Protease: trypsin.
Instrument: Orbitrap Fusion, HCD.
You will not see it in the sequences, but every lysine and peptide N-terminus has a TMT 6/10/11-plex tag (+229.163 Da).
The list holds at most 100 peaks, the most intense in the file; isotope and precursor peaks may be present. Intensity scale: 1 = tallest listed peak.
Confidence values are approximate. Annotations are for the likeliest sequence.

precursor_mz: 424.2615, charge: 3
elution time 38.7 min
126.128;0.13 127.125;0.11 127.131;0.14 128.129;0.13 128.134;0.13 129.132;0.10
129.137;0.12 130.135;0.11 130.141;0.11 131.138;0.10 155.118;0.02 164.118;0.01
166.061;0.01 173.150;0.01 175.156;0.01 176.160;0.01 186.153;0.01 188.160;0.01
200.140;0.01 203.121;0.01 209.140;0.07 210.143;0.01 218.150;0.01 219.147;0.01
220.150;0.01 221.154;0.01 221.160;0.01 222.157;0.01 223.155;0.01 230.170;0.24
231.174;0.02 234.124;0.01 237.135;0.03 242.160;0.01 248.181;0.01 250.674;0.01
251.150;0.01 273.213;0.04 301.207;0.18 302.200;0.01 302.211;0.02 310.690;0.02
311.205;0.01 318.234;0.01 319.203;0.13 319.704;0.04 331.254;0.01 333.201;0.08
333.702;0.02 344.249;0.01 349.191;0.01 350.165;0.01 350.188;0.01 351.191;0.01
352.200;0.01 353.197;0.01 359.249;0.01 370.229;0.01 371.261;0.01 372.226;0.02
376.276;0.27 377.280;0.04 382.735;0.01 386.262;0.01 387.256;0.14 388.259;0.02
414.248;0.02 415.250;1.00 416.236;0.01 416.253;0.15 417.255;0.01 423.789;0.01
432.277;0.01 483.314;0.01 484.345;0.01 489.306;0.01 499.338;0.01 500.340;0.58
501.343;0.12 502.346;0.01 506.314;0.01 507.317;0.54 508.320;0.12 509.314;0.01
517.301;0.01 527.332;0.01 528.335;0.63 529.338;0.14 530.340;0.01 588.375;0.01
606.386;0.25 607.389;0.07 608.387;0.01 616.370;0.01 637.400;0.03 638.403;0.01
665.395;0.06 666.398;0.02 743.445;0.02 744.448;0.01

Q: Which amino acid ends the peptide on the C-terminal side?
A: Lysine, K.

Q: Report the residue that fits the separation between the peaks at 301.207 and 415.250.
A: The gap amounts to 114.043; the matching residue is asparagine (N) at residue mass 114.043.

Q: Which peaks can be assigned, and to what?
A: 126.13 is reporter | 127.13 is reporter | 127.13 is reporter | 128.13 is reporter | 128.13 is reporter | 129.13 is reporter | 129.14 is reporter | 130.14 is reporter | 130.14 is reporter | 131.14 is reporter | 209.14 is HV-CO internal | 210.14 is HV-CO internal isotope | 223.16 is IH-CO internal | 230.17 is whole tag | 231.17 is whole tag isotope | 237.14 is HV internal | 251.15 is IH internal | 273.21 is a1 | 301.21 is b1 | 302.21 is b1 isotope | 333.20 is b4^2 | 333.70 is b4^2 isotope | 359.25 is y1-NH3 | 372.23 is y4^2 | 376.28 is y1 | 377.28 is y1 isotope | 382.74 is b5^2 | 387.26 is a2 | 388.26 is a2 isotope | 415.25 is b2 | 416.25 is b2 isotope | 417.26 is b2 2nd isotope | 489.31 is y2-H2O | 500.34 is a3 | 501.34 is a3 isotope | 502.35 is a3 2nd isotope | 507.32 is y2 | 508.32 is y2 isotope | 528.34 is b3 | 529.34 is b3 isotope | 530.34 is b3 2nd isotope | 588.38 is y3-H2O | 606.39 is y3 | 607.39 is y3 isotope | 608.39 is y3 2nd isotope | 637.40 is a4 | 638.40 is a4 isotope | 665.40 is b4 | 666.40 is b4 isotope | 743.45 is y4 | 744.45 is y4 isotope

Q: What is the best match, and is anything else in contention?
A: ANIHVMK (confidence 0.99)

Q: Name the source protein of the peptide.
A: EG:152A3.3 protein (EG:152A3.3, O46052), residues 76 to 82 (other genes whose proteins hold it: 1).

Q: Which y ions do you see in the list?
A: y1, y2, y3 and y4.

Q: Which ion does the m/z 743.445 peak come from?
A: m/z 743.445 is labelled y4, which refers to the last 4 residues (HVMK), charge 1+.

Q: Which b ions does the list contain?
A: b1, b2, b3, b4 and b5.